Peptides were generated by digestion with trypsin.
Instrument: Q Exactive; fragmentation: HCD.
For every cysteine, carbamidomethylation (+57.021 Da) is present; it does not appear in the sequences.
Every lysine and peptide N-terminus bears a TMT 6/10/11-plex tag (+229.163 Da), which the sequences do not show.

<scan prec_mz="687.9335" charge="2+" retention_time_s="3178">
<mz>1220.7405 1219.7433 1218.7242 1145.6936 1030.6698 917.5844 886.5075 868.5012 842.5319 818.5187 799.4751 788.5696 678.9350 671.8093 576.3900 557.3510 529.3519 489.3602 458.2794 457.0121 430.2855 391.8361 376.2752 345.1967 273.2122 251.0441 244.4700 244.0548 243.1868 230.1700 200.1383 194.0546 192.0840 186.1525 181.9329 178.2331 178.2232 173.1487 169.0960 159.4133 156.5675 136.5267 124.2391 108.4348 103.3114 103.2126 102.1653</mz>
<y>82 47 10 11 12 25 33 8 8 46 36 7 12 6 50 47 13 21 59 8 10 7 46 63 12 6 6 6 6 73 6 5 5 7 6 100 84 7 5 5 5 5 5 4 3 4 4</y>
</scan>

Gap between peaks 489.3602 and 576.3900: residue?
The match is serine (S): gap 87.0298, residue mass 87.0320.

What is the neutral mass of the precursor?
By the relation M = (m/z − 1.00728) × 2, M is 1373.852 Da.

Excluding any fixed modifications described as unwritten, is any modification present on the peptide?
Nope.

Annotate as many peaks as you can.
376.28 y(1) +K
489.36 y(2) +L
576.39 y(3) +S
818.52 y(5) +EI
917.58 y(6) +V
1030.67 y(7) +L
345.20 b(1) +D
458.28 b(2) +L
557.35 b(3) +V
799.48 b(5) +EI
886.51 b(6) +S
868.50 b(6)-H2O
430.29 a(2)
529.35 a(3)
678.94 precursor-H2O++
230.17 tag ion

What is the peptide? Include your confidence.
DLVEISLK
Match probability: 99%

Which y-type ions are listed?
y1, y2, y3, y5, y6 and y7.

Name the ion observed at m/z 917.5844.
The peak at m/z 917.5844 is y(6): the last 6 residues (VEISLK), charge 1+.

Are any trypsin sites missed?
No.

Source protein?
RIKEN cDNA 1700109H08 gene like (1700109H08Rikl, F1LX06), residues 148 to 155.